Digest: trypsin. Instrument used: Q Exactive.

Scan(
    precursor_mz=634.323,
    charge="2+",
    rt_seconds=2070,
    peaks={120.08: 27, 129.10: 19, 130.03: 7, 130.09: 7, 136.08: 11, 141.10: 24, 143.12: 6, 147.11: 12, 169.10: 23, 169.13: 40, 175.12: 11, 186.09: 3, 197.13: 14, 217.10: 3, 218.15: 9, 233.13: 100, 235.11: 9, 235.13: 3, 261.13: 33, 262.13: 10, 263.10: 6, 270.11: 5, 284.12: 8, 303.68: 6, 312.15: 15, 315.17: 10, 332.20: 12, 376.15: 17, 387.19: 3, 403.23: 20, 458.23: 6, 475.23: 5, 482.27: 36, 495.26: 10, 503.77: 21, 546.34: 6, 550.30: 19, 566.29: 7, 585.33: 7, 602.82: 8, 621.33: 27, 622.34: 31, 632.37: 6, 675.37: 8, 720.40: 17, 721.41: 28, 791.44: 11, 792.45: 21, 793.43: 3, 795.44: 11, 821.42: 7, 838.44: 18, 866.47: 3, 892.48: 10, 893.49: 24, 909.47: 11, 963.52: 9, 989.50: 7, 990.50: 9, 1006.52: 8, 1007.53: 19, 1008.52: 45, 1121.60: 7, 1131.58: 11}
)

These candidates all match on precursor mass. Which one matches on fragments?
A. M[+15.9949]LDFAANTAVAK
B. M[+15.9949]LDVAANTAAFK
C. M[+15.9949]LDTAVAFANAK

Which one? C, M[+15.9949]LDTAVAFANAK. How many b and y ions match? 6 for A, 7 for B and 12 for C.

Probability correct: 0.99
Peak labels:
a(2) 233.13
b(2) 261.13
imm(F) 120.08
y(6) 621.33
y(4) 403.23
y(5) 550.30
y(1)-H2O 129.10
y(10) 1007.53
y(7) 720.40
b(3) 376.15
b(3)-CH4SO 312.15
b(2)-CH4SO 197.13
y(3) 332.20
y(1) 147.11
y(8) 791.44
y(3)-NH3 315.17
y(10)-H2O++ 495.26
y(9) 892.48
y(10)-NH3 990.50
y(2) 218.15
y(10)-H2O 989.50
y(1)-NH3 130.09
DTAV internal 387.19